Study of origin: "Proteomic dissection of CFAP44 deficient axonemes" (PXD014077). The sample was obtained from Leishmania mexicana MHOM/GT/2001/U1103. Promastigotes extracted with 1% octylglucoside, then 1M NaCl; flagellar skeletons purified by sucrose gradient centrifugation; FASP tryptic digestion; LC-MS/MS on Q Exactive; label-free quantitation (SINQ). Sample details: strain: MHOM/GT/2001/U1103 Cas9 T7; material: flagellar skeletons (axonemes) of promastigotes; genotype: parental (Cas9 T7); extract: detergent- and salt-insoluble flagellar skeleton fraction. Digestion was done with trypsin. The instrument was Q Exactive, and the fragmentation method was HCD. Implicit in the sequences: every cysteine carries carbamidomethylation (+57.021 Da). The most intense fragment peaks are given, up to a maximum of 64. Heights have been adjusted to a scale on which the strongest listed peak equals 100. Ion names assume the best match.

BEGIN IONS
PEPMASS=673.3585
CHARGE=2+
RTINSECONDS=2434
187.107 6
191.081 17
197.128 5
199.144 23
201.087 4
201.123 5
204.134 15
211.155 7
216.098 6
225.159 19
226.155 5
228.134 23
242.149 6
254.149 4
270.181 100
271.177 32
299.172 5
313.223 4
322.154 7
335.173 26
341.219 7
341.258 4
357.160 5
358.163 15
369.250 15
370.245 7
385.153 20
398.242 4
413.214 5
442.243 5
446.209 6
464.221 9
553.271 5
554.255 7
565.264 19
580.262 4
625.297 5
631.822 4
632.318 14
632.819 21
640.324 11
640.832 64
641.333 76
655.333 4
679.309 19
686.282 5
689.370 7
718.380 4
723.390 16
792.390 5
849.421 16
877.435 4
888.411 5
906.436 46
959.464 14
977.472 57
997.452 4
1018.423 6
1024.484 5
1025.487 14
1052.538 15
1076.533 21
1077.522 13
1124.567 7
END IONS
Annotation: 204.134 is y2+ | 335.173 is y3+ | 464.221 is y4+ | 565.264 is y5+ | 679.309 is y6+ | 792.390 is y7+ | 849.421 is y8+ | 906.436 is y9+ | 977.472 is y10+ | 1076.533 is y11+ | 270.181 is b3+ | 369.250 is b4+ | 187.107 is y2-NH3+ | 446.209 is y4-H2O+ | 959.464 is y10-H2O+ | 1124.567 is b12-H2O+ | 199.144 is internal VV | 216.098 is internal NT | 228.134 is internal LN | 299.172 is internal AGGL
First choice: AVVVAGGLNTEMGK (confidence 0.99)
PTMs: none
Molecular formula: C57H100N16O19S
Mass error: -3.5 ppm
Explained intensity: 47%
From protein: Calcium motive p-type ATPase (LMXM_34_2080, E9B686)
Location: 406-419
Organism: Leishmania mexicana